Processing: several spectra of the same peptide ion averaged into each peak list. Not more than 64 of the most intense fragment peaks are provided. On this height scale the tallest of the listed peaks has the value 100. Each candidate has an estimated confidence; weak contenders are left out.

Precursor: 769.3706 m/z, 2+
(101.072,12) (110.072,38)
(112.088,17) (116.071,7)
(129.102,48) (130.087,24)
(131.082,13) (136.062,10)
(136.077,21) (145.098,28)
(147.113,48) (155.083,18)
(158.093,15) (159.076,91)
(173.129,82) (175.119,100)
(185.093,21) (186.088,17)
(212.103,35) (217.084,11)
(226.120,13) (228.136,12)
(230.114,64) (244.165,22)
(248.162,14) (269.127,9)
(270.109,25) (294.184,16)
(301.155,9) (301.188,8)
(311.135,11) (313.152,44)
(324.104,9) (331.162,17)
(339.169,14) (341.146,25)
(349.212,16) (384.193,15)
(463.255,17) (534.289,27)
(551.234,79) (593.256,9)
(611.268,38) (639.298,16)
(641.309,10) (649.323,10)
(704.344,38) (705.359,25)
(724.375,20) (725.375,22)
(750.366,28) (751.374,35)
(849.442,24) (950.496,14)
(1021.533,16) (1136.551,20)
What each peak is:
y1	147.113
y2	248.162
y3	349.212
y4	463.255
y5	534.289
y6	649.323
y7	750.366
y8	849.442
y9	950.496
y10	1021.533
y11	1136.551
b2	159.076
b3	230.114
b4	331.162
y1-H2O	129.102
y1-NH3	130.087
b3-H2O	212.103
b4-H2O	313.152
b5-H2O	384.193
a2	131.082
internal-GATA	301.155
Best hit: TGATAN[Deamidated]ATVTDANTTK (secure)
Modified residues: deamidation on N6; Calculated mass: 1536.7267 Da; Bond coverage: 14 of 15; Protein match: Flagellin (fliC, P04949); Order not shown by the fragments: T1-G2

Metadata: Organism: Escherichia coli. How were the ions fragmented? By HCD.